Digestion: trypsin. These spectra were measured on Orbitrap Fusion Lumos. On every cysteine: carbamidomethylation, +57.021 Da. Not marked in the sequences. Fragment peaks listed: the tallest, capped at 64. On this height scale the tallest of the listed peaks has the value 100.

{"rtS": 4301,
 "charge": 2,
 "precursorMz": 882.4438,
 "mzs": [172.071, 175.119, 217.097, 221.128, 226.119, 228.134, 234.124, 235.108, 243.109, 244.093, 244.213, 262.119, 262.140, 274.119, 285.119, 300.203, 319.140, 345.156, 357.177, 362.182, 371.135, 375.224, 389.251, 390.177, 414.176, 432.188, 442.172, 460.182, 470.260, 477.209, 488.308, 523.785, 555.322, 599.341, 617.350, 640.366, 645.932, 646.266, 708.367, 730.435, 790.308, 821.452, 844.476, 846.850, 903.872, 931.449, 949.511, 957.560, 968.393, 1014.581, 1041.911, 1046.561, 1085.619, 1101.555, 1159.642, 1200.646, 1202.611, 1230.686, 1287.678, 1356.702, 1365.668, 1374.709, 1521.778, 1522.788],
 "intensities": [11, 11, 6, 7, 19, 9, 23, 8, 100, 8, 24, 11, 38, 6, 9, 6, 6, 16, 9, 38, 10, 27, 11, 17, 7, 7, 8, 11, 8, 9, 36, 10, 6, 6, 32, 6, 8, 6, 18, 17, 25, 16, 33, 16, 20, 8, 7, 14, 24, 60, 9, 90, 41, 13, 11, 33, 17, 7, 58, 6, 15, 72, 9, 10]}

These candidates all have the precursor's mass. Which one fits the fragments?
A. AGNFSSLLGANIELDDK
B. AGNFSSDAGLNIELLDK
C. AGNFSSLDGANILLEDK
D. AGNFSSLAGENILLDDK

Candidate B.

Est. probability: 99%
Marked peaks: 262.140 is y2 | 375.224 is y3 | 488.308 is y4 | 617.350 is y5 | 730.435 is y6 | 844.476 is y7 | 957.560 is y8 | 1014.581 is y9 | 1085.619 is y10 | 1200.646 is y11 | 1287.678 is y12 | 1374.709 is y13 | 1521.778 is y14 | 243.109 is b3 | 390.177 is b4 | 477.209 is b5 | 599.341 is y5-H2O | 1356.702 is y13-H2O | 460.182 is b5-NH3 | 362.182 is a4 | 172.071 is int(GN) | 217.097 is int(FS-H2O) | 228.134 is int(LN) | 234.124 is int(NF-CO) | 235.108 is int(FS) | 244.093 is int(DAG) | 262.119 is int(NF) | 319.140 is int(GNF) | 357.177 is int(NIE) | 470.260 is int(LNIE) | 1522.788 is y14 iso1